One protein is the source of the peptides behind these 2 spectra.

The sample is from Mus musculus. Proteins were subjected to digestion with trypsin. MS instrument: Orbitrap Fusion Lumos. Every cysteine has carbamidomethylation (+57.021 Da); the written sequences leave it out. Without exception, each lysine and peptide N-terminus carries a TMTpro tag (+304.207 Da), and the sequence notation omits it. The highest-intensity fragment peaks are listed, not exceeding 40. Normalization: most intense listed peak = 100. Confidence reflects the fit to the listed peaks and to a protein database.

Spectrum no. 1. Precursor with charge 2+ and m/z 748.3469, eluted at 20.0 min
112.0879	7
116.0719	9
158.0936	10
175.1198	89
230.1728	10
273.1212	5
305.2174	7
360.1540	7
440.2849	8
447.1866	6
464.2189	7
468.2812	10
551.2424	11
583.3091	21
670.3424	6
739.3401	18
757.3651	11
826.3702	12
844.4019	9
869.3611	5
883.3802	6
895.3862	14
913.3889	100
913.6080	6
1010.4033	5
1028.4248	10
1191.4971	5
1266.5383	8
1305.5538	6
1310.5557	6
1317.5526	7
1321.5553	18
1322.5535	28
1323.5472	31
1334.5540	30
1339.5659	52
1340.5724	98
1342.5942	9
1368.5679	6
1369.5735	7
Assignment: YDSSSTSSSDR
Confidence: 99%
Ions assigned: 913.3889 is y(9); 175.1198 is y(1); 1323.5472 is b(10) iso2; 1322.5535 is b(10) iso1; 583.3091 is b(2); 1321.5553 is b(10); 739.3401 is parent-H2O²⁺; 895.3862 is y(9)-H2O; 826.3702 is y(8); 551.2424 is y(5); 757.3651 is b(4); 1028.4248 is y(10); 158.0936 is y(1)-NH3; 468.2812 is b(1); 844.4019 is b(5); 440.2849 is a(1); 112.0879 is immonium R-NH3; 305.2174 is whole tag; 360.1540 is y(3)-NH3; 464.2189 is y(4); 670.3424 is b(3); 447.1866 is y(4)-NH3; 1010.4033 is y(10)-H2O; 273.1212 is y(2)-NH3

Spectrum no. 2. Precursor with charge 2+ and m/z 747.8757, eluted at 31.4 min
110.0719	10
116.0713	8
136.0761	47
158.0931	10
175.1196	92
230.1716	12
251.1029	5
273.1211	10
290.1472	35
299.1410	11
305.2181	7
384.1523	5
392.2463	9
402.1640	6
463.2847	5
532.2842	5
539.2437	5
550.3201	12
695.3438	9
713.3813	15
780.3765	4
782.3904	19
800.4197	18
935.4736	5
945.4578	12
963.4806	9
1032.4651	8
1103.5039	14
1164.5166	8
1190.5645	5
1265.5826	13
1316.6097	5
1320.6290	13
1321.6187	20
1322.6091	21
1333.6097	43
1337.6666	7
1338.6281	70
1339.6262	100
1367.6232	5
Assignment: SASYSYLEDR
Confidence: 99%
Ions assigned: 175.1196 is y(1); 136.0761 is immonium Y; 290.1472 is y(2); 800.4197 is b(5); 713.3813 is b(4); 1103.5039 is y(9); 1320.6290 is b(9); 945.4578 is b(6)-H2O; 550.3201 is b(3); 158.0931 is y(1)-NH3; 273.1211 is y(2)-NH3; 392.2463 is b(1); 963.4806 is b(6); 695.3438 is y(5); 1032.4651 is y(8); 305.2181 is whole tag; 402.1640 is y(3)-NH3; 251.1029 is internal SY; 463.2847 is b(2)

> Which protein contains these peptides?
Protein phosphatase 1 regulatory subunit 12A (Ppp1r12a, Q9DBR7).

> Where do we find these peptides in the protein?
YDSSSTSSSDR (889-899), SASYSYLEDR (907-916).

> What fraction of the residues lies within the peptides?
Of the 1029 residues in the protein, the peptides cover 21, or 2%.